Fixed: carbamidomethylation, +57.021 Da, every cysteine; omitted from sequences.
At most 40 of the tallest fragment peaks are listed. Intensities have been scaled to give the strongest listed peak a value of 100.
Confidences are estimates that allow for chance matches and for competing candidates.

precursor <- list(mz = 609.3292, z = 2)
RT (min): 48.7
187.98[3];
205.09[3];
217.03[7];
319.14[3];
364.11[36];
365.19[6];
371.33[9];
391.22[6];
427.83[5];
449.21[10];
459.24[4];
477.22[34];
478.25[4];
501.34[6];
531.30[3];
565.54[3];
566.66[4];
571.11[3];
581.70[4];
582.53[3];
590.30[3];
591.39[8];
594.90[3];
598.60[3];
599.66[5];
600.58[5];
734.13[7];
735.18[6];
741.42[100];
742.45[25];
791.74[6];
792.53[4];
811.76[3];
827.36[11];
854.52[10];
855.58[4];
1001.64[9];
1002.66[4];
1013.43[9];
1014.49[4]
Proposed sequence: SEFLPLDLQR [99%]
Modified residues: none | Molecular formula: C55H88N14O17 | Matched intensity: 72% | Cleavages seen: 4 of 9 | Source protein: Uncharacterized protein (Tb09.211.0950, Q38E61)
Fragment ions:
187.98[3] (none);
205.09[3] (none);
217.03[7] (b(2));
319.14[3] (none);
364.11[36] (b(3));
365.19[6] (b(3) iso1);
371.33[9] (y(6)++);
391.22[6] (none);
427.83[5] (y(7)++);
449.21[10] (a(4));
459.24[4] (b(4)-H2O);
477.22[34] (b(4));
478.25[4] (b(4) iso1);
501.34[6] (y(8)++);
531.30[3] (y(4));
565.54[3] (none);
566.66[4] (none);
571.11[3] (none);
581.70[4] (none);
582.53[3] (none);
590.30[3] (none);
591.39[8] (none);
594.90[3] (none);
598.60[3] (none);
599.66[5] (none);
600.58[5] (none);
734.13[7] (none);
735.18[6] (none);
741.42[100] (y(6));
742.45[25] (y(6) iso1);
791.74[6] (none);
792.53[4] (none);
811.76[3] (none);
827.36[11] (none);
854.52[10] (y(7));
855.58[4] (y(7) iso1);
1001.64[9] (y(8));
1002.66[4] (y(8) iso1);
1013.43[9] (none);
1014.49[4] (none)

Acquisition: The sample was obtained from Trypanosoma brucei brucei TREU927. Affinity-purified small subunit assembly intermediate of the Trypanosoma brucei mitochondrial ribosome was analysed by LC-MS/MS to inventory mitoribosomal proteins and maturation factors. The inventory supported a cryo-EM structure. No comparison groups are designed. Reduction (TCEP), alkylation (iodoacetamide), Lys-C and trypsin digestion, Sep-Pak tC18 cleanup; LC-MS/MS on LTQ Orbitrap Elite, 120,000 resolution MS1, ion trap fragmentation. Recorded for this sample: strain: TREU927; material: affinity-purified mitoribosomal small subunit assembly intermediate. The digesting enzyme was trypsin. Recorded on LTQ Orbitrap Elite. Fragment tolerance: 0.5 m/z.